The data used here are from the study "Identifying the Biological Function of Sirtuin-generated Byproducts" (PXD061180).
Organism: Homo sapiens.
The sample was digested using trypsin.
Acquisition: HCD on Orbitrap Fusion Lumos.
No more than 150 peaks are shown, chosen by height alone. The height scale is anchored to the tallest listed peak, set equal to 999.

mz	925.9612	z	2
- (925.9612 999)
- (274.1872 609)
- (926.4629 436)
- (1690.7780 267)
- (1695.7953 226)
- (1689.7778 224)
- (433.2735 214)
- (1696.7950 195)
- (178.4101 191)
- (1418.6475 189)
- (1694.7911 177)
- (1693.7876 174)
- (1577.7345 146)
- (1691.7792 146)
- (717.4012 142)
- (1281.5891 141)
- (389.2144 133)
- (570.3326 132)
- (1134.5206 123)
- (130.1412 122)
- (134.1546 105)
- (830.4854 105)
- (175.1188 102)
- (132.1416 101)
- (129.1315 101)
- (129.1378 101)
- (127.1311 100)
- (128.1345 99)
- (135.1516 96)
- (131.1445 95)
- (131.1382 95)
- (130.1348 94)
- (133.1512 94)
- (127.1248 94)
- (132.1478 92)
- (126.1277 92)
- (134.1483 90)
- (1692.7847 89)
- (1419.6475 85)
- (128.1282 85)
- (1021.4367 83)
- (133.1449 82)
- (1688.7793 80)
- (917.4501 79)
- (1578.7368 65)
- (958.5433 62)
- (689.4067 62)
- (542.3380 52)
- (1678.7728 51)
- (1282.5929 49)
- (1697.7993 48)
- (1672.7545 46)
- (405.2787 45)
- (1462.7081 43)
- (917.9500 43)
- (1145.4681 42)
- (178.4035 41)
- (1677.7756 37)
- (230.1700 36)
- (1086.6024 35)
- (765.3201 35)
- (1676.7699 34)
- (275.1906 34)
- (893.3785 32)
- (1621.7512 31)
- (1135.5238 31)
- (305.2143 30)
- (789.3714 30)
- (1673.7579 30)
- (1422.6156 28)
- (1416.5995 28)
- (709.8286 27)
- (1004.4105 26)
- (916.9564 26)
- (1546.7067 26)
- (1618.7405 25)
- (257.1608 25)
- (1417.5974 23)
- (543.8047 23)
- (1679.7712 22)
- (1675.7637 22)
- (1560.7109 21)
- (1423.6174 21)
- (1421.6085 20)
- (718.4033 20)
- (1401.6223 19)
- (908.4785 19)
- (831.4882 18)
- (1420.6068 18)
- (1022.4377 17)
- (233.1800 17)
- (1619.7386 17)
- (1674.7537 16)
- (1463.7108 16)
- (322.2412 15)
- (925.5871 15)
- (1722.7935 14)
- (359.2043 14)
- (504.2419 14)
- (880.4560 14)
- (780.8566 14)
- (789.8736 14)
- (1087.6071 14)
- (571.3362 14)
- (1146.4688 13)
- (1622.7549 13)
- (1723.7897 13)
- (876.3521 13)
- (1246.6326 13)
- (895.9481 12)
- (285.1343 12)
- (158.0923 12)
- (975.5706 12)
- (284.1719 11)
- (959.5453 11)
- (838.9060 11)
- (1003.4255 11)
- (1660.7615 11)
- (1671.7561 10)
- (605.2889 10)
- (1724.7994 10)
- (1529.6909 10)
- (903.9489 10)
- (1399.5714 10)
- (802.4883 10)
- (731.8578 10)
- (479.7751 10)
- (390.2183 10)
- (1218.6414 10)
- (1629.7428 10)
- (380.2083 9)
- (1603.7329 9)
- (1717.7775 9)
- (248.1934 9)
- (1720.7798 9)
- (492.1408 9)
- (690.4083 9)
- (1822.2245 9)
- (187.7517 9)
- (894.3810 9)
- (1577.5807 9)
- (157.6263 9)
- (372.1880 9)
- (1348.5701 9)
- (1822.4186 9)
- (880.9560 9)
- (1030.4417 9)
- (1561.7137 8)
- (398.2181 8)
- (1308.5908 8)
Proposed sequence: [TMTpro]-QHFIQQC[Carbamidomethyl]TDDVR 99%
PTMs: a TMTpro tag on the N-terminus and carbamidomethylation on C7
Calculated mass: 1849.9066 Da
Matched intensity: 70%
Backbone bonds with an ion: 11 of 11
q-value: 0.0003
Protein: Coactosin-like protein (COTL1, Q14019)
Residues: 46-57
Annotation:
175.12: y(1)
274.19: y(2)
389.21: y(3)
504.24: y(4)
605.29: y(5)
765.32: y(6)
893.38: y(7)
1021.44: y(8)
1134.52: y(9)
1281.59: y(10)
1418.65: y(11)
709.83: y(11)²⁺
433.27: b(1)
570.33: b(2)
717.40: b(3)
830.49: b(4)
958.54: b(5)
1086.60: b(6)
543.80: b(6)²⁺
1246.63: b(7)
1462.71: b(9)
731.86: b(9)²⁺
1577.73: b(10)
789.37: b(10)²⁺
838.91: b(11)²⁺
158.09: y(1)-NH3
257.16: y(2)-NH3
372.19: y(3)-NH3
876.35: y(7)-NH3
1003.43: y(8)-H2O
1004.41: y(8)-NH3
1401.62: y(11)-NH3
1560.71: b(10)-NH3
780.86: b(10)-NH3²⁺
405.28: a(1)
542.34: a(2)
689.41: a(3)
802.49: a(4)
1218.64: a(7)
916.96: p-H2O²⁺
917.45: p-NH3²⁺
925.96: p²⁺
285.13: internal-HF
398.22: internal-HFI
492.14: internal-C[Carbamidomethyl]TDD
305.21: cleaved tag
126.13: tag reporter
127.12: tag reporter
127.13: tag reporter
128.13: tag reporter
128.13: tag reporter
129.13: tag reporter
129.14: tag reporter
130.13: tag reporter
130.14: tag reporter
131.14: tag reporter
131.14: tag reporter
132.14: tag reporter
132.15: tag reporter
133.14: tag reporter
133.15: tag reporter
134.15: tag reporter
134.15: tag reporter
135.15: tag reporter
275.19: y(2) 13C
390.22: y(3) 13C
571.34: b(2) 13C
690.41: a(3) 13C
718.40: b(3) 13C
789.87: b(10)²⁺ 13C
831.49: b(4) 13C
894.38: y(7) 13C
917.95: p-NH3²⁺ 13C
926.46: p²⁺ 13C
959.55: b(5) 13C
1022.44: y(8) 13C
1087.61: b(6) 13C
1135.52: y(9) 13C
1282.59: y(10) 13C
1419.65: y(11) 13C
1463.71: b(9) 13C
1561.71: b(10)-NH3 13C
1578.74: b(10) 13C